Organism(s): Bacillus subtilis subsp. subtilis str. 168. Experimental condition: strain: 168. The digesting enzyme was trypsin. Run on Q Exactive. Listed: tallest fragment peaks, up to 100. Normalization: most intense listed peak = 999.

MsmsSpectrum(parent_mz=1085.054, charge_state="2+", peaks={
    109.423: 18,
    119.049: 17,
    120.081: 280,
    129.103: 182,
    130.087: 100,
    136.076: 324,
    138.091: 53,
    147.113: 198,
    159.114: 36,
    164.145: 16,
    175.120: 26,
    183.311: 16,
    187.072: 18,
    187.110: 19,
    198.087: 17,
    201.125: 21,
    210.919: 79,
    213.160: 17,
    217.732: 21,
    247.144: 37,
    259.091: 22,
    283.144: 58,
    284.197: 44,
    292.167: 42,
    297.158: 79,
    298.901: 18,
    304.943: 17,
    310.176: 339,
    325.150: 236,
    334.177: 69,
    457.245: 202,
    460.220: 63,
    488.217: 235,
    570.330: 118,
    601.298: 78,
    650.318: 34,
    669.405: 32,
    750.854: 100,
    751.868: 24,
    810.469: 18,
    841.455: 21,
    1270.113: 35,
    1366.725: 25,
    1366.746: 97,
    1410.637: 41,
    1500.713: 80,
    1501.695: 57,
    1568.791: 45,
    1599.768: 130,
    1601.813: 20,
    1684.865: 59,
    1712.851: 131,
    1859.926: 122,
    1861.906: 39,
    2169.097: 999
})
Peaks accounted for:
147.11  y1
310.18  y2
457.25  y3
570.33  y4
669.41  y5
1366.75  y11
1568.79  y13
841.46  y14^2
325.15  b3
488.22  b4
601.30  b5
1500.71  b13
750.85  b13^2
1599.77  b14
1712.85  b15
1859.93  b16
129.10  y1-H2O
130.09  y1-NH3
292.17  y2-H2O
198.09  a2
297.16  a3
460.22  a4
1684.87  a15
2169.10  p
201.13  internal LS
213.16  internal VL
120.08  imm. F
136.08  imm. Y
Putative peptide: [Gln->pyro-Glu]-QNVYLSDLANRNEVLFYK, 0.99
Modifications: cyclisation to pyroglutamate on the N-terminus | Calculated monoisotopic mass: 2168.0902 Da | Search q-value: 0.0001